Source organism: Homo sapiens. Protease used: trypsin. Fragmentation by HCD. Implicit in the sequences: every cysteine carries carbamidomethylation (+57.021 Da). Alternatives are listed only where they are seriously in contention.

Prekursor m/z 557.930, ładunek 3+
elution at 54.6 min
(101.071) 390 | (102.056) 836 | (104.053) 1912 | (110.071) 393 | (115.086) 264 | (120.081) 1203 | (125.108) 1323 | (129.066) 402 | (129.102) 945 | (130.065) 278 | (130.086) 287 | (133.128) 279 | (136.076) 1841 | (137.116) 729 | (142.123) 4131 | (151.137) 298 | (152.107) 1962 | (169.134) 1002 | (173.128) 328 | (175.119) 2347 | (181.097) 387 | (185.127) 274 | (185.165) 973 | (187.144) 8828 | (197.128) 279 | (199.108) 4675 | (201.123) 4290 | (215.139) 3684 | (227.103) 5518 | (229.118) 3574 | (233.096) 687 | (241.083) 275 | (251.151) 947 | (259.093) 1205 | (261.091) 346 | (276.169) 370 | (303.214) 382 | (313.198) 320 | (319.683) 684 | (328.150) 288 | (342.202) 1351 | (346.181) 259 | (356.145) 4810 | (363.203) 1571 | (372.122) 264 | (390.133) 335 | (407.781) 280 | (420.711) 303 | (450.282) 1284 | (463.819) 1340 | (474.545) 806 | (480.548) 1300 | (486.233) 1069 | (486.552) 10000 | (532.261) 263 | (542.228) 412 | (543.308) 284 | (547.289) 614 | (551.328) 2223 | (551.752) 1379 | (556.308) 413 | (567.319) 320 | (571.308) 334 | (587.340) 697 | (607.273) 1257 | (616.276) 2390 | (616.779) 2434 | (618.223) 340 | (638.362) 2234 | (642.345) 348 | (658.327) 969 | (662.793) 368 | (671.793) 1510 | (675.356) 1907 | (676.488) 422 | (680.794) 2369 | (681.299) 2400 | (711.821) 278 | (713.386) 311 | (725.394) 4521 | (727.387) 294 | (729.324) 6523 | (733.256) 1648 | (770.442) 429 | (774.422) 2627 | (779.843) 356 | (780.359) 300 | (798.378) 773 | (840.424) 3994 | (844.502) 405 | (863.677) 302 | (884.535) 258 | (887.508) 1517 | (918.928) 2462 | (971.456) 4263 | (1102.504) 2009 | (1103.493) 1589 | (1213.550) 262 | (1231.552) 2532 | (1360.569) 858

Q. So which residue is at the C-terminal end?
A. R, that is, arginine.

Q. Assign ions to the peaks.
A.
m/z 175.119: y1+
m/z 303.214: y2+
m/z 450.282: y3+
m/z 551.328: y4+
m/z 276.169: y4++
m/z 638.362: y5+
m/z 319.683: y5++
m/z 725.394: y6+
m/z 363.203: y6++
m/z 840.424: y7+
m/z 420.711: y7++
m/z 971.456: y8+
m/z 486.233: y8++
m/z 1102.504: y9+
m/z 551.752: y9++
m/z 1231.552: y10+
m/z 616.276: y10++
m/z 1360.569: y11+
m/z 680.794: y11++
m/z 729.324: y12++
m/z 486.552: y12+++
m/z 779.843: y13++
m/z 215.139: b2+
m/z 1213.550: y10-H2O+
m/z 607.273: y10-H2O++
m/z 671.793: y11-H2O++
m/z 197.128: b2-H2O+
m/z 187.144: a2+
m/z 181.097: TP-H2O internal
m/z 199.108: TP internal
m/z 227.103: PE internal
m/z 233.096: EM-CO internal
m/z 241.083: EE-H2O internal
m/z 259.093: EE internal
m/z 261.091: EM internal
m/z 328.150: TPE internal
m/z 356.145: PEE internal
m/z 372.122: EEM-H2O internal
m/z 390.133: EEM internal
m/z 618.223: PEEMM internal
m/z 733.256: PEEMMD internal
m/z 102.056: imm(E)
m/z 104.053: imm(M)
m/z 120.081: imm(F)
m/z 616.779: y10++ isotope
m/z 681.299: y11++ isotope

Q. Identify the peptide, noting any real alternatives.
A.
- LTPEEMMDSSTFKR [high, 99%]